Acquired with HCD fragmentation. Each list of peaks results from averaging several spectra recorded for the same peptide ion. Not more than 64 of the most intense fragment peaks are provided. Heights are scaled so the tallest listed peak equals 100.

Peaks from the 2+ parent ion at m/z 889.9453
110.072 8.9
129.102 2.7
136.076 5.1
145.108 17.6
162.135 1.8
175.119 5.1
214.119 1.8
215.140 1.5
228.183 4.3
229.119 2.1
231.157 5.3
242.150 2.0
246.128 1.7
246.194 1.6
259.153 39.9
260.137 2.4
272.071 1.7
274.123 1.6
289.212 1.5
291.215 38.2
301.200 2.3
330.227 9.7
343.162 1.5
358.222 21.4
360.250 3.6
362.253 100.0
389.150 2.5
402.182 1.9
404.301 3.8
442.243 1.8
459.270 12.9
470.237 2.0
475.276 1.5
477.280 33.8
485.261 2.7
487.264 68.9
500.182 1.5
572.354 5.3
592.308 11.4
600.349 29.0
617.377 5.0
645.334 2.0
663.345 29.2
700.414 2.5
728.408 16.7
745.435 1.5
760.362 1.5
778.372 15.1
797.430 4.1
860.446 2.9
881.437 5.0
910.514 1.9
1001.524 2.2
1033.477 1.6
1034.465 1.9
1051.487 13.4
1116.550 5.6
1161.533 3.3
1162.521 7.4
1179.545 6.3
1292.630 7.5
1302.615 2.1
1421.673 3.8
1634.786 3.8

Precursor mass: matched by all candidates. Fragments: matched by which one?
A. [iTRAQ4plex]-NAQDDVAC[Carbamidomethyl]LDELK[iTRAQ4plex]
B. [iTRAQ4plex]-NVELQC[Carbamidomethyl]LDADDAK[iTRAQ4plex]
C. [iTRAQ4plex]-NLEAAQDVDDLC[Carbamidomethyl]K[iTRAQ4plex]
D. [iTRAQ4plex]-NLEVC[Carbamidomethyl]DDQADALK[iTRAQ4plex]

B - [iTRAQ4plex]-NVELQC[Carbamidomethyl]LDADDAK[iTRAQ4plex].

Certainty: 99%
Peak labels: 291.215 y1, 362.253 y2, 477.280 y3, 592.308 y4, 663.345 y5, 778.372 y6, 1051.487 y8, 1179.545 y9, 1292.630 y10, 1421.673 y11, 259.153 b1, 358.222 b2, 487.264 b3, 600.349 b4, 728.408 b5, 1001.524 b7, 1116.550 b8, 1302.615 b10, 645.334 y5-18, 760.362 y6-18, 1033.477 y8-18, 1034.465 y8-17, 1161.533 y9-18, 1162.521 y9-17, 470.237 b3-17, 231.157 a1, 330.227 a2, 459.270 a3, 572.354 a4, 700.414 a5, 881.437 precursor-17^2, 229.119 int VE, 242.150 int LQ, 246.128 int C[Carbamidomethyl]L-28, 274.123 int C[Carbamidomethyl]L, 389.150 int C[Carbamidomethyl]LD, 402.182 int LQC[Carbamidomethyl], 145.108 whole tag